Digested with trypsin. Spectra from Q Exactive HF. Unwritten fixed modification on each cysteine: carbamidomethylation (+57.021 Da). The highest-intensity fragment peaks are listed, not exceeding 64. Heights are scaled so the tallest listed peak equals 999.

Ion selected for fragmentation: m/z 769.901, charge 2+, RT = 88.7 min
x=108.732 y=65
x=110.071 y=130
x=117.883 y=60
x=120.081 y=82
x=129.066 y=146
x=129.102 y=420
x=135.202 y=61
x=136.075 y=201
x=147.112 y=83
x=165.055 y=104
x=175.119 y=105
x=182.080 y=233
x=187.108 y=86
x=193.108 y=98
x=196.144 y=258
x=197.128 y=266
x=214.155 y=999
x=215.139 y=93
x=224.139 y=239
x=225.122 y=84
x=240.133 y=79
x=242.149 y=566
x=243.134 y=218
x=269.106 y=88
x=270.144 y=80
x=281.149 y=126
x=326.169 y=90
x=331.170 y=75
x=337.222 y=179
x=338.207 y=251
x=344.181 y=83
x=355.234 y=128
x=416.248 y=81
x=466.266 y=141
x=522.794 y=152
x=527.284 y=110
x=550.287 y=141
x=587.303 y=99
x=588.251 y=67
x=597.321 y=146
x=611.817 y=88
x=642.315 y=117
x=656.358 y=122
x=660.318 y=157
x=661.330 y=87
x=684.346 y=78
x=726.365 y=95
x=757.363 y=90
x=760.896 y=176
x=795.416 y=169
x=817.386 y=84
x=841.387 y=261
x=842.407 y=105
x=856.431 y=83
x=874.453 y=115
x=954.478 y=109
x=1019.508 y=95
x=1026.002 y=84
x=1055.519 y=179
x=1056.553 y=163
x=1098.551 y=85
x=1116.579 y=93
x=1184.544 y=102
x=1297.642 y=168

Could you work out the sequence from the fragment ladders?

With m/z 769.901 and charge 2+, the precursor has a neutral mass of 1537.787 Da.

The y series goes from the C-terminus, and its starting value is water plus a proton (19.018):
y1 182.080: +163.062 = Y
y2 281.149: +99.069 = V
y ion 597.321: +316.172 = a stretch of undetermined residues
y ion 726.365: +129.044 = E
y ion 841.387: +115.022 = D
y ion 954.478: +113.091 = L/I
y ion 1055.519: +101.041 = T
y ion 1297.642: +242.123 = perhaps E + L/I, or K + N (order unknown)
How far from the last y ion to MH+? 241.15 = perhaps L/I + Q (order unknown)

b ladder, starting at 1.007 for a proton, read from the N-terminus:
b2 242.149: +241.142 = perhaps L/I + Q (order unknown)
b3 355.234: +113.085 = L/I

Between the cleavages of b 355.234 and y 1055.519, by the precursor mass: 129.05 = E

Result: [241.142 Da]LETLDE[316.172 Da]VY, incomplete where a mass is shown. I and L are not distinguished.

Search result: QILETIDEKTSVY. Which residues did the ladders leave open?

The gap of 241.142 is QI, calculated 241.143.
The gap of 316.172 is KTS, calculated 316.175.
The whole peptide comes to 1537.788 Da, against 1537.787 measured.

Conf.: confident
Annotation: 182.080 [y1]; 281.149 [y2]; 597.321 [y5]; 726.365 [y6]; 841.387 [y7]; 954.478 [y8]; 1055.519 [y9]; 1297.642 [y11]; 242.149 [b2]; 355.234 [b3]; 224.139 [b2-H2O]; 225.122 [b2-NH3]; 337.222 [b3-H2O]; 338.207 [b3-NH3]; 466.266 [b4-H2O]; 795.416 [b7-H2O]; 214.155 [a2]; 760.896 [prec-H2O++]; 187.108 [internal SV]; 197.128 [internal TI-H2O]; 215.139 [internal TI]; 243.134 [internal LE]; 326.169 [internal LET-H2O]; 344.181 [internal LET]; 416.248 [internal KTSV]; 136.075 [imm. Y]